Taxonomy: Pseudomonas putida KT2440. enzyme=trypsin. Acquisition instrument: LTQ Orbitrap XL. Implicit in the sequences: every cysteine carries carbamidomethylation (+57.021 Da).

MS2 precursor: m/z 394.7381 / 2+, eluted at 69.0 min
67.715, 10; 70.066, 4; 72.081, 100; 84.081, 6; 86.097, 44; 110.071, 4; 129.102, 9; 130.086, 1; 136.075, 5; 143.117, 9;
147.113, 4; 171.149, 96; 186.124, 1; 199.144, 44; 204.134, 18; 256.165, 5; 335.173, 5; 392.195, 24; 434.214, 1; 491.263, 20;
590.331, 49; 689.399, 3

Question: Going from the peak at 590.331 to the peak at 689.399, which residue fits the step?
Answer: gap=99.068; residue=valine (V); residue mass=99.068

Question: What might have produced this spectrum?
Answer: VVVVGMGK, 99%

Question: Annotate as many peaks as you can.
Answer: 72.081 is immonium V; 84.081 is immonium K-NH3; 129.102 is y1-H2O; 130.086 is y1-NH3; 147.113 is y1; 171.149 is a2; 186.124 is y2-H2O; 199.144 is b2; 204.134 is y2; 256.165 is VVG internal; 335.173 is y3; 392.195 is y4; 491.263 is y5; 590.331 is y6; 689.399 is y7